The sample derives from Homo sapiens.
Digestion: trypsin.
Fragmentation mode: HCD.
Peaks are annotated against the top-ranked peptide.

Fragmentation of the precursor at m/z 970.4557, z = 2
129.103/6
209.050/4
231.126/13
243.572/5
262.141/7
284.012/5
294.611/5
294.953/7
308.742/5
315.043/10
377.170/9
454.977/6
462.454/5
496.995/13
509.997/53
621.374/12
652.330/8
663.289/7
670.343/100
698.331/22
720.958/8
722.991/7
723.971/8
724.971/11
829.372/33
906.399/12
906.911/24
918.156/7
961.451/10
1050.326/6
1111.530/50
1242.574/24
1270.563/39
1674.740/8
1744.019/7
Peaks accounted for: 262.141 -> y2 +DK | 377.170 -> y3 +D | 670.343 -> y6 +PPV | 1111.530 -> y10 | 1242.574 -> y11 +M | 1674.740 -> y15 | 906.399 -> y16++ +H | 698.331 -> b6 | 829.372 -> b7 +M | 1270.563 -> b11 | 129.103 -> y1-H2O | 652.330 -> y6-H2O | 961.451 -> p-H2O++
Putative peptide: KHMDSVMPSQEPPVDDK (prob. 90%)
Precursor error: +7.9 ppm
Explained intensity: 59%
Bonds covered: 7 of 16
Species: Homo sapiens
Precursor neutral mass: 1938.897 Da
Order not shown by the fragments: M3-V6, P8-E11, P12-V14, D16-K17